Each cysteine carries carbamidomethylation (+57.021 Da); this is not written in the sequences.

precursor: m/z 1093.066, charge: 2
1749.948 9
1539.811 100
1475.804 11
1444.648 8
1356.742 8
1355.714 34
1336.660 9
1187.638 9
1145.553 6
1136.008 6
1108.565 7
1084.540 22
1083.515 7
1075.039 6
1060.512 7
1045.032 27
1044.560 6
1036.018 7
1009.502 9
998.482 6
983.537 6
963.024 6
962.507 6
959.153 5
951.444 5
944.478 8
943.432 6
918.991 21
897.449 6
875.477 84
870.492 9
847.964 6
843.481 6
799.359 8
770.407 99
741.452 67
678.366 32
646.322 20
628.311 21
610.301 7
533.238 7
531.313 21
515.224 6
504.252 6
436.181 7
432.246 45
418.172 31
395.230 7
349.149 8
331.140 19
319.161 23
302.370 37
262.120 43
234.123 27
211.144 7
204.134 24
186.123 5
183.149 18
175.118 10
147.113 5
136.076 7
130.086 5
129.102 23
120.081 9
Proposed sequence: NFSSPLPSPAGM(+15.99)LEPLVLDGK
Certainty: almost certain
Other contenders: none close
PTMs: oxidation on M12; Chemical formula: C98H157N23O31S; Calculated monoisotopic mass: 2184.1137 Da; Observed mass: 2184.117 Da; Order not shown by the fragments: N1-F2, P7-S8, P9-A10, G11-L13, P15-L16
Fragment annotation: 1539.811 = y15 | 770.407 = y15 2+ | 875.477 = y17 2+ | 741.452 = y7 | 432.246 = y4 | 262.120 = b2 | 1355.714 = y13 | 678.366 = y13 2+ | 418.172 = b4-H2O | 234.123 = a2 | 204.134 = y2 | 129.102 = y1-H2O | 319.161 = y3 | 1084.540 = precursor-NH3 2+ | 918.991 = y18 2+ | 628.311 = b6-H2O | 531.313 = y5 | 646.322 = b6 | 331.140 = b3-H2O | 183.149 = int(PL-CO) | 1475.804 = y15-CH4SO | 870.492 = y8 | 120.081 = imm. F | 1187.638 = y11 | 1749.948 = y17 | 349.149 = b3 | 211.144 = int(PL) | 395.230 = int(SPLP) | 533.238 = b5 | 436.181 = b4 | 843.481 = y17-CH4SO 2+ | 962.507 = y19 2+ | 515.224 = b5-H2O | 130.086 = y1-NH3 | 186.123 = y2-H2O | 147.113 = y1

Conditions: This one is from Homo sapiens. The sample: material: cultured breast cancer cells. The peptides result from digestion with trypsin. MS/MS fragmentation: HCD.